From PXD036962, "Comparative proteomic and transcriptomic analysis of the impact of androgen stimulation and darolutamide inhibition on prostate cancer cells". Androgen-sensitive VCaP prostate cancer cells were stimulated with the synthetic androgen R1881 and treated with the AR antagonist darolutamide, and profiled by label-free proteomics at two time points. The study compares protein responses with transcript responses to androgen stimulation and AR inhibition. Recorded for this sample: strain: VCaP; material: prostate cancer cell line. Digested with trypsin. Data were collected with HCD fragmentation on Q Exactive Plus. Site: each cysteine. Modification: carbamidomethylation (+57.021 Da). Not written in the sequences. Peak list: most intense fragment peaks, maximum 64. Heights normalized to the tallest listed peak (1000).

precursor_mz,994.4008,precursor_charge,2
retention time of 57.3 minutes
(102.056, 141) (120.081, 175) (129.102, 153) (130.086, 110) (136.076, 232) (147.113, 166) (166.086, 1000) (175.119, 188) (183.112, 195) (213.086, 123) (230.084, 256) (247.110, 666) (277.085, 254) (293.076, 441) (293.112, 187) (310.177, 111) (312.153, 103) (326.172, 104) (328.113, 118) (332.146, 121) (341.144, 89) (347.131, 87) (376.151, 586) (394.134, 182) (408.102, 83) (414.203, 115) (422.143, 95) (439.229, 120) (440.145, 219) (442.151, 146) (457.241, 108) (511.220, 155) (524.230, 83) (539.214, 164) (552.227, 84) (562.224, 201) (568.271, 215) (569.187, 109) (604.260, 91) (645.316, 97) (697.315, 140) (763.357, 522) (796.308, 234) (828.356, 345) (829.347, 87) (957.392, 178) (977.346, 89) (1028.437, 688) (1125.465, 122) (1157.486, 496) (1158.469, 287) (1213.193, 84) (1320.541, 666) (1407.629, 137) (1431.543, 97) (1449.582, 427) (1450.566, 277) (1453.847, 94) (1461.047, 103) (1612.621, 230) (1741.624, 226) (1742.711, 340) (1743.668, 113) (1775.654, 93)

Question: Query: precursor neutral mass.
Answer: M = (m/z − 1.00728) × 2 = 1986.787 Da.

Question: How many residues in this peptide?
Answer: It has 15 residues.

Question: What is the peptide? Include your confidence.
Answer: {"VM(ox)EYEYEAEMEETYR": "99%"}

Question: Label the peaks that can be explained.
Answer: Imm-E = 102.056, Imm-Y = 136.076, y1 = 175.119, b2-CH4SO = 183.112, b2 = 247.110, b3-CH4SO = 312.153, b3 = 376.151, y3 = 439.229, internal-M(ox)EY = 440.145, a4 = 511.220, b4 = 539.214, y4 = 568.271, internal-M(ox)EYE = 569.187, b5-CH4SO = 604.260, y5 = 697.315, y6 = 828.356, y7 = 957.392, y8 = 1028.437, y9 = 1157.486, y10 = 1320.541, y11 = 1449.582

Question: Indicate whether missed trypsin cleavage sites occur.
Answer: No.

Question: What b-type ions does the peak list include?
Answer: b2, b3 and b4.

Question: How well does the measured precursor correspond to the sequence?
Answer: m/z (calc) = 994.4004; error = +0.4 ppm.

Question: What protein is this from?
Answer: YLP motif-containing protein 1 (YLPM1, P49750), residues 1896 to 1910.